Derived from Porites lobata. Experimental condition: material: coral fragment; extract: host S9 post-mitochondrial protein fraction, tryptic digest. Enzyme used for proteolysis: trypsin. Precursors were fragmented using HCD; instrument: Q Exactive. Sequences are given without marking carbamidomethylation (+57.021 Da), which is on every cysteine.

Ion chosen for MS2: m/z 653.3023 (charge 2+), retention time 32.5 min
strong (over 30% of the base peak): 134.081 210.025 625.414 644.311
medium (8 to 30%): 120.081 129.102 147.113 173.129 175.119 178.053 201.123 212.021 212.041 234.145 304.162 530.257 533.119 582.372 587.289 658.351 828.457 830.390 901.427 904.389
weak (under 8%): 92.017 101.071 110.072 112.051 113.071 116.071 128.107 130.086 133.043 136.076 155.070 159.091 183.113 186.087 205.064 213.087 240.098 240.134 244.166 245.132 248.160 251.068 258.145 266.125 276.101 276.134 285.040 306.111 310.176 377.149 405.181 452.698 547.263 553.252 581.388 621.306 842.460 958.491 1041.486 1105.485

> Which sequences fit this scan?
VTGM(+15.99)AWGPNSNR, 0.99

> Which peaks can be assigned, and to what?
immonium W = 159.09, a2+ = 173.13, y1+ = 175.12, b2-H2O+ = 183.11, b2+ = 201.12, b3-H2O+ = 240.13, b3+ = 258.15, internal GM(+15.99)A = 276.10, internal TGM(+15.99) = 306.11, internal TGM(+15.99)A = 377.15, b4+ = 405.18, y10++ = 553.25, y5+ = 587.29, precursor-CH4SO++ = 621.31, y6+ = 644.31, y7+ = 830.39, y8+ = 901.43, y10-CH4SO+ = 1041.49, y10+ = 1105.49

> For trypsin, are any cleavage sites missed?
None.

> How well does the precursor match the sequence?
Against the calculated m/z of 653.3039, the error is -2.4 ppm.

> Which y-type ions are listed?
y1, y5, y6, y7, y8 and y10.

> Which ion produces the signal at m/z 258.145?
It is b3+ at m/z 258.145: the first 3 residues (VTG), charge 1+.